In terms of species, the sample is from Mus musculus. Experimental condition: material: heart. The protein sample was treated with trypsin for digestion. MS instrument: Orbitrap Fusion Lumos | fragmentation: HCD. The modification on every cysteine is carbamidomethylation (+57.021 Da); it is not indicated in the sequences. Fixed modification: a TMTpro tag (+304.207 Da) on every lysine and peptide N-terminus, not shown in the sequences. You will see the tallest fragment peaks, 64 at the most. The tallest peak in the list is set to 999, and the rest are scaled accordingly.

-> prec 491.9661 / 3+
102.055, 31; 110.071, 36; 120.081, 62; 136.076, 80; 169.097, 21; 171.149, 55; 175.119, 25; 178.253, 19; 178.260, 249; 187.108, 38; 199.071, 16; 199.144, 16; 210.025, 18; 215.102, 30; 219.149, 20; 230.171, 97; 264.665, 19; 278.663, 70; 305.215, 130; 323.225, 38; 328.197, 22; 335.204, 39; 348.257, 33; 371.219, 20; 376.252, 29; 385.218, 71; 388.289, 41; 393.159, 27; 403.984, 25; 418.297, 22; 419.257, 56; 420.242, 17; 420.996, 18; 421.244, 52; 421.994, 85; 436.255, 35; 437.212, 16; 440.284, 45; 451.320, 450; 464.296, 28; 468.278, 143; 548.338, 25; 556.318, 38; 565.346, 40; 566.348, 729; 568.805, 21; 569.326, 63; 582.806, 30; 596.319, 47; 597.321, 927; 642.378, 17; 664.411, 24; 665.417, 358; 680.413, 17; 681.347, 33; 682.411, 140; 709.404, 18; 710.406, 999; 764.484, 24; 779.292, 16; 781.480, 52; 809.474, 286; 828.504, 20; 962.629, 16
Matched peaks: imm(E) 102.055, imm(Y) 136.076, int VV-28 171.149, int VD-28 187.108, int VV 199.144, int VD 215.102, whole tag 305.215, a1 440.284, y1 451.320, b1 468.278, y2-18 548.338, y2 566.348, a2 569.326, b2 597.321, y3 665.417, a3 682.411, b3 710.406, y4 764.484, a4 781.480, b4 809.474
Candidate peptides:
- YELVVDK | 0.98
Modifications: only the fixed ones; Precursor error: +2.0 ppm; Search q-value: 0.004; Organism: Mus musculus; Precursor neutral mass: 1472.876 Da; Order not shown by the fragments: none